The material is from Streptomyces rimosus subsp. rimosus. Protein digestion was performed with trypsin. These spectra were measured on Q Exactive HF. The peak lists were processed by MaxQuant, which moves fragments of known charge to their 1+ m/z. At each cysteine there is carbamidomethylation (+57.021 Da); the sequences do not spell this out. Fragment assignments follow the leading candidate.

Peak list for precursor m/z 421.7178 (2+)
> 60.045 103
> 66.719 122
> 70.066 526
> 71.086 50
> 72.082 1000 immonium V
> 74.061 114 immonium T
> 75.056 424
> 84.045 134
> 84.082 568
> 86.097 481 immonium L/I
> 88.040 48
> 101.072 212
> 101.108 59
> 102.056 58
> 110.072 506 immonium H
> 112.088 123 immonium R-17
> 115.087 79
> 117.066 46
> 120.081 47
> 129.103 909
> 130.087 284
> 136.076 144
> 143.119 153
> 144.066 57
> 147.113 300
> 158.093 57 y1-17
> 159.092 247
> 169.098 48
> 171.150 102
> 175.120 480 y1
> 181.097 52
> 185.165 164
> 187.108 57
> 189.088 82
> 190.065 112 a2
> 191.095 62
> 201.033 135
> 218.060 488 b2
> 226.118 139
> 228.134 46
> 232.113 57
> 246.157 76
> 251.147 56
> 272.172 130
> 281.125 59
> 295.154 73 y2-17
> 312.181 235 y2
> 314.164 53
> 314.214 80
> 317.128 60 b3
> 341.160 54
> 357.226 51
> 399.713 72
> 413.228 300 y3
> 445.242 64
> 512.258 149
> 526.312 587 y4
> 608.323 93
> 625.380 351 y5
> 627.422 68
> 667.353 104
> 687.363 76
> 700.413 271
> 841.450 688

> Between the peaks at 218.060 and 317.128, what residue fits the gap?
Delta = 99.068; match: valine (V) (residue mass 99.068).

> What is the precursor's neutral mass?
From (m/z − 1.00728) × 2 we get 841.421 Da.

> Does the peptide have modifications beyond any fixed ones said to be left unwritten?
No.

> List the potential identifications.
1. GCVLTHR | 98%

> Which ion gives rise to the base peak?
That's immonium V at m/z 72.082, in other words the immonium ion of valine.

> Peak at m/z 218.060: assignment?
The peak at m/z 218.060 is b2: the first 2 residues (GC), charge 1+.

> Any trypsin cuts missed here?
No, none.